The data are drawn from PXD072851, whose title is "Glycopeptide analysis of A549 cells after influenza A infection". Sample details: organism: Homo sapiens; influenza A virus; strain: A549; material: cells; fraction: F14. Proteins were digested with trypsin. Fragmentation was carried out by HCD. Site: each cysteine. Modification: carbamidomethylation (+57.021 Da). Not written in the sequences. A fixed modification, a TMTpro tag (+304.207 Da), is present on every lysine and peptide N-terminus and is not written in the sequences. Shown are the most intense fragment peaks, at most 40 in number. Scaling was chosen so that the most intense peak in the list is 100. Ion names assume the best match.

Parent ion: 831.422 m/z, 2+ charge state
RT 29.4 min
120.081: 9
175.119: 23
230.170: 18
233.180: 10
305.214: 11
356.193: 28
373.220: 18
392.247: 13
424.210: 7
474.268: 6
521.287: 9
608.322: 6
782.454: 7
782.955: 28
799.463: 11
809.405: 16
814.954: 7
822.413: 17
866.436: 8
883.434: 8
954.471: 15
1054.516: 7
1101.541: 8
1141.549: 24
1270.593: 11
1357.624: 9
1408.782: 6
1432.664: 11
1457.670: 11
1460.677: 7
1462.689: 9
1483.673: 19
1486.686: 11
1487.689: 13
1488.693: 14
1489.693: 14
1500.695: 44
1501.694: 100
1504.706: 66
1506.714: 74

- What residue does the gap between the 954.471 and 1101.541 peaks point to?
  The match is phenylalanine (F): gap 147.070, residue mass 147.068.

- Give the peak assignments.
  120.081 = F immonium, 175.119 = y1, 305.214 = intact tag, 356.193 = y3-NH3, 373.220 = y3, 392.247 = b1, 474.268 = y4, 521.287 = b2, 608.322 = b3, 822.413 = precursor-H2O^2+, 866.436 = y8, 883.434 = b6, 954.471 = b7, 1054.516 = y10, 1101.541 = b8, 1141.549 = y11, 1270.593 = y12

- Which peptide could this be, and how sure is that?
  1. SESSTSAFSTPTR, 99%

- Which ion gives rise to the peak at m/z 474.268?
  mz=474.268; ion=y4; description=the last 4 residues (TPTR), charge 1+

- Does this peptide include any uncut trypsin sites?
  None present.